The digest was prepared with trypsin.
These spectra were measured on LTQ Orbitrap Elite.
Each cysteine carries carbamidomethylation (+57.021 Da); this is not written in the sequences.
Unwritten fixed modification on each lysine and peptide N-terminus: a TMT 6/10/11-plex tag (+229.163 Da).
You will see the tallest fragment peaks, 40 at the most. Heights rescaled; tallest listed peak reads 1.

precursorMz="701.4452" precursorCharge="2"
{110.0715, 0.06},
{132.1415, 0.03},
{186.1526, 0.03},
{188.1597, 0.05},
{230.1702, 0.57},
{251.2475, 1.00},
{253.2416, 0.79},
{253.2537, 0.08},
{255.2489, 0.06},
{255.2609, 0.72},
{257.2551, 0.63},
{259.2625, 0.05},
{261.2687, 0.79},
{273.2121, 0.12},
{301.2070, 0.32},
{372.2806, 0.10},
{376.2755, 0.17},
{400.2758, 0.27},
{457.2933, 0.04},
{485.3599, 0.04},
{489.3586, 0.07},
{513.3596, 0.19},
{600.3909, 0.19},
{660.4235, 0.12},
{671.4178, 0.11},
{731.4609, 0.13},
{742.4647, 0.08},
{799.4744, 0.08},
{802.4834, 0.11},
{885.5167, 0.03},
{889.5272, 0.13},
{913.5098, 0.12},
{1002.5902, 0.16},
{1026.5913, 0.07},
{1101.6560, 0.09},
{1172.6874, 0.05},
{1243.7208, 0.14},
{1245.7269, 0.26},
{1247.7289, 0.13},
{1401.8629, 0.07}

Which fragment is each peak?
[(376.2755, "y1 +K"), (489.3586, "y2 +L"), (660.4235, "y4 +GN"), (731.4609, "y5 +A"), (889.5272, "y7 +SA"), (301.2070, "b1 +A"), (400.2758, "b2 +V"), (513.3596, "b3 +L"), (600.3909, "b4 +S"), (742.4647, "b6 +AA"), (273.2121, "a1"), (372.2806, "a2"), (485.3599, "a3"), (230.1702, "whole tag")]

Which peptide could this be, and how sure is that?
AVLSAAGNLK
Estimated probability: 99%

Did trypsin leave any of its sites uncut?
No missed cleavages.

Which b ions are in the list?
b1, b2, b3, b4 and b6.

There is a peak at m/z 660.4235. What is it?
What appears at m/z 660.4235 is y4, namely the last 4 residues (GNLK), charge 1+.